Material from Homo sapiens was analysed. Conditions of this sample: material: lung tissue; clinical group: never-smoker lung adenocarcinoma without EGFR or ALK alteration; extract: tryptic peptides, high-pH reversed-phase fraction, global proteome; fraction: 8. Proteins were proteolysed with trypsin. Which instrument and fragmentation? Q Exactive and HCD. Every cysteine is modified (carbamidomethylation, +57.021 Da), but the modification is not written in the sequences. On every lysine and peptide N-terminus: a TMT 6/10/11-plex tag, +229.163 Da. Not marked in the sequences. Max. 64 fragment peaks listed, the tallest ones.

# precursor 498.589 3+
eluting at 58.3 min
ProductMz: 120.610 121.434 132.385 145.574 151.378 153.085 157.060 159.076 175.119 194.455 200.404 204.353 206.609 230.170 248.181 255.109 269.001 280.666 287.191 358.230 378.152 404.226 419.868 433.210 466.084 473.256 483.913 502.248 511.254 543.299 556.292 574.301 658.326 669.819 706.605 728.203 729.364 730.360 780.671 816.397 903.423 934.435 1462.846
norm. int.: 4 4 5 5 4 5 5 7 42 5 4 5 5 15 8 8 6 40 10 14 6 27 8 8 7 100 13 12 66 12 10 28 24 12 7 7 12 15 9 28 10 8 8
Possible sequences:
- GADTSSADRQTR [99%]
Molecular formula: C55[13C]4H101N20[15N]O24 | Calculated mass: 1492.7433 Da | Neutral mass: 1492.745 Da
Fragment assignments: internal SA 159.08, y1 175.12, whole tag 230.17, y4++ 280.67, b1 287.19, b2 358.23, y3 404.23, b3 473.26, y9-H2O++ 502.25, y9++ 511.25, y4-NH3 543.30, b4-H2O 556.29, b4 574.30, y5-NH3 658.33, y6-NH3 729.36, b6-H2O 730.36, y7-NH3 816.40, y8-NH3 903.42, b8 934.44